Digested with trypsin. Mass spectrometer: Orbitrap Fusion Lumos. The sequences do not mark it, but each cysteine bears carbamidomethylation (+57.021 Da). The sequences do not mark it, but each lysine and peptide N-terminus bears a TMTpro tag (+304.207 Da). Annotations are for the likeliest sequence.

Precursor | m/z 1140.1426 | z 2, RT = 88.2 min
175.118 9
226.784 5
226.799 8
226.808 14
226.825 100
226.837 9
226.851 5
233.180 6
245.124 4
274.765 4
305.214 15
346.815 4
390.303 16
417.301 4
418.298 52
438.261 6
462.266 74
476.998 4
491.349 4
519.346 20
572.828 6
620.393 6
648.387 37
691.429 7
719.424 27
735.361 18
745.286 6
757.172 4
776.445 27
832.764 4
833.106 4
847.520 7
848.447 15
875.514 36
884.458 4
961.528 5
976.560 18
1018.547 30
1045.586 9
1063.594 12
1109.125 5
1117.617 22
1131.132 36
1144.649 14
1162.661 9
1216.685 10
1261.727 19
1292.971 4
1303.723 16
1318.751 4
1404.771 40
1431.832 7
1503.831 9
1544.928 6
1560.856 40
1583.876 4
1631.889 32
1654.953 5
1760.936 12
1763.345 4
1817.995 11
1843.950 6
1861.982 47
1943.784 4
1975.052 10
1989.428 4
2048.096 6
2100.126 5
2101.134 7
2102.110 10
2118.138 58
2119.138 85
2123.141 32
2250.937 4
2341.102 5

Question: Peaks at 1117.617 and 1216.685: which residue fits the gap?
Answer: The gap comes to 99.068. The residue that fits is valine (V), residue mass 99.068.

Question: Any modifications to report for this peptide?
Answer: No, none.

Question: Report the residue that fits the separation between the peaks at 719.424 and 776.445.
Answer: The difference is 57.021, which corresponds to glycine (G), residue mass 57.021.

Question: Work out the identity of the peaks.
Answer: {"175.118": "y1", "462.266": "y4", "735.361": "y7", "848.447": "y8", "961.528": "y9", "1018.547": "y10", "1117.617": "y11", "1216.685": "y12", "1303.723": "y13", "1404.771": "y14", "1503.831": "y15", "1560.856": "y16", "1631.889": "y17", "1760.936": "y18", "1861.982": "y19", "418.298": "b1", "519.346": "b2", "648.387": "b3", "719.424": "b4", "776.445": "b5", "875.514": "b6", "976.560": "b7", "1063.594": "b8", "1162.661": "b9", "1261.727": "b10", "1318.751": "b11", "1431.832": "b12", "1544.928": "b13", "245.124": "y2-NH3", "1045.586": "b8-H2O", "1144.649": "b9-H2O", "390.303": "a1", "491.349": "a2", "620.393": "a3", "691.429": "a4", "847.520": "a6", "1131.132": "precursor-H2O 2+", "305.214": "tag ion"}

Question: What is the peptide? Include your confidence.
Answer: LTEAGVTSVVGLLGTDSISR - 99%

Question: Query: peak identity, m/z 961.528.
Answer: The signal at m/z 961.528 corresponds to y9, namely the last 9 residues (LLGTDSISR), charge 1+.